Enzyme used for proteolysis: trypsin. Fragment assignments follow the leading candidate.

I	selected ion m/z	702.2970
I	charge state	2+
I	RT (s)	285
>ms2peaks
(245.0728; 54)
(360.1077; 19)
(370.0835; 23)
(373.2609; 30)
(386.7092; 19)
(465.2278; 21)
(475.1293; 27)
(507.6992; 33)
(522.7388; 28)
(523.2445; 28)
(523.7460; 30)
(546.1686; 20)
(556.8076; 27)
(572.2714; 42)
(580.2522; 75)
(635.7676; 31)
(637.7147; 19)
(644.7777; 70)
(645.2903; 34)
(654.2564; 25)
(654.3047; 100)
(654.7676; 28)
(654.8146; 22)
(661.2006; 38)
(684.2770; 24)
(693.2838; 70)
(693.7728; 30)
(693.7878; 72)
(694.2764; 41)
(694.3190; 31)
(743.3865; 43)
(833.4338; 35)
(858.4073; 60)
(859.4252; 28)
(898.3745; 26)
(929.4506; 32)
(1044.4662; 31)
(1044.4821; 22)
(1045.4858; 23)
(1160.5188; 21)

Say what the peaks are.
743.39: y5
858.41: y6
929.45: y7
465.23: y7 2+
1044.48: y8
522.74: y8 2+
580.25: y9 2+
644.78: y10 2+
245.07: b2
360.11: b3
475.13: b4
546.17: b5
661.20: b6
635.77: y10-H2O 2+
693.28: precursor-H2O 2+
693.77: precursor-NH3 2+
523.24: y8 2+ isotope
523.75: y8 2+ 2nd isotope
693.79: precursor-H2O 2+ isotope
694.28: precursor-NH3 2+ isotope
1045.49: y8 isotope

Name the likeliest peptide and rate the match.
DEDDADY[Phospho]KPKK
Reliability: fairly high, 90%

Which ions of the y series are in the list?
y5, y6, y7, y8, y9 and y10.

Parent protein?
DNA topoisomerase 1 (TOP1, P11387), residues 141 to 151.

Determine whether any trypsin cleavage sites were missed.
1 found, after K10.